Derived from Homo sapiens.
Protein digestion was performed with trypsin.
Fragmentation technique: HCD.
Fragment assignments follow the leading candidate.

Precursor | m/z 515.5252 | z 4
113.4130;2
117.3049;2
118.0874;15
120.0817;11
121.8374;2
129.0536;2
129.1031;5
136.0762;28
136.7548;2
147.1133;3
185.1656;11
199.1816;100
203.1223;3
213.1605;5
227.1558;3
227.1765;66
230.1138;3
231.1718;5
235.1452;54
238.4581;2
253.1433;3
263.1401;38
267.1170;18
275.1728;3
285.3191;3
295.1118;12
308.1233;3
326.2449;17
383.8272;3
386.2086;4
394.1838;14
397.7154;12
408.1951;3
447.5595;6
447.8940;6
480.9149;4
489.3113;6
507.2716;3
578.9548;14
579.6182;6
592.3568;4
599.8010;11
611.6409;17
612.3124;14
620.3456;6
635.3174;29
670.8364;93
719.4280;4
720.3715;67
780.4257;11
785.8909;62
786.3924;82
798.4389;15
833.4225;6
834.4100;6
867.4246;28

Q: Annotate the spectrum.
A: y1 at 147.1133, y2 at 275.1728, y6 at 833.4225, y9^2 at 599.8010, y10^2 at 635.3174, y11^2 at 670.8364, y11^3 at 447.5595, y12^2 at 720.3715, y13^2 at 785.8909, y14^2 at 867.4246, y15^3 at 611.6409, b2 at 227.1765, b3 at 326.2449, b4 at 489.3113, b5 at 620.3456, y1-18 at 129.1031, y3-18 at 386.2086, a2 at 199.1816, a5 at 592.3568, internal LV-28 at 185.1656, internal LV at 213.1605, internal VY-28 at 235.1452, internal VY at 263.1401, internal YM-28 at 267.1170, internal YM at 295.1118, internal VYM at 394.1838, Y immonium at 136.0762, y11^3 iso1 at 447.8940, y13^2 iso1 at 786.3924

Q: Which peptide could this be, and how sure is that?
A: LLVYMVAAEHVWKDEQK
Est. probability: 0.99
Competing matches: none

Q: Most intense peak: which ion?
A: It is a2 at m/z 199.1816: the first 2 residues (LL), charge 1+, minus CO.

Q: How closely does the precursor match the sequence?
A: Computed m/z 515.5225, giving +5.3 ppm error.